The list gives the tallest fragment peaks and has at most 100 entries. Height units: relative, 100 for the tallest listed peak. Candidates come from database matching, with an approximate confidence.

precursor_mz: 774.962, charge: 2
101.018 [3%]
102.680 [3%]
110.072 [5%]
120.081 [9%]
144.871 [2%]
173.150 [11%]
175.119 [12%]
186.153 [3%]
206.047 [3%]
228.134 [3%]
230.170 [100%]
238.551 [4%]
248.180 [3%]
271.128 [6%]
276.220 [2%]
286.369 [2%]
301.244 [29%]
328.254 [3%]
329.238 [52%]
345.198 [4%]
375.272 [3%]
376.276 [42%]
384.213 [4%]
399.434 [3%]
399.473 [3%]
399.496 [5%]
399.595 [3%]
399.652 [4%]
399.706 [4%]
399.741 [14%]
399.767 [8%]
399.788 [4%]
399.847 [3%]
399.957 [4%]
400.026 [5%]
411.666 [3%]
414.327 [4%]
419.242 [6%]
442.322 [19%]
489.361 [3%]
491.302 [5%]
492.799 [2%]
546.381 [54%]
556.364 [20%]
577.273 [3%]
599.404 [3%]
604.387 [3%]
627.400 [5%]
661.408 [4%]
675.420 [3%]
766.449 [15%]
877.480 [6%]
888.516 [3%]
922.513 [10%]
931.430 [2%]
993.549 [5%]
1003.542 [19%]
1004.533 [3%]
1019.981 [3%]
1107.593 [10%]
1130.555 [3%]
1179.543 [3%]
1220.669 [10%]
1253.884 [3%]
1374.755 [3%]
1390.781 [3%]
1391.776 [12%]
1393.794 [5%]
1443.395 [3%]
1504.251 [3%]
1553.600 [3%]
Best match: [+229.1629]-VINAFNDGLK[+229.1629]
Estimated confidence: 99%
Calculated monoisotopic mass: 1547.9077 Da
Annotation:
| m/z | ion |
|---|---|
| 120.08 | immonium F |
| 228.13 | internal IN |
| 230.17 | whole tag |
| 301.24 | a1 |
| 329.24 | b1 |
| 376.28 | y1 |
| 414.33 | a2 |
| 442.32 | b2 |
| 489.36 | y2 |
| 546.38 | y3 |
| 556.36 | b3 |
| 599.40 | a4 |
| 627.40 | b4 |
| 661.41 | y4 |
| 766.45 | precursor-NH3++ |
| 888.52 | b6 |
| 922.51 | y6 |
| 993.55 | y7 |
| 1003.54 | b7 |
| 1107.59 | y8 |
| 1220.67 | y9 |

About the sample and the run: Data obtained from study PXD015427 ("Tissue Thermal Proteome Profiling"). Species sampled: Rattus norvegicus. Digestion enzyme: trypsin. Instrument = Q Exactive; fragmentation = HCD.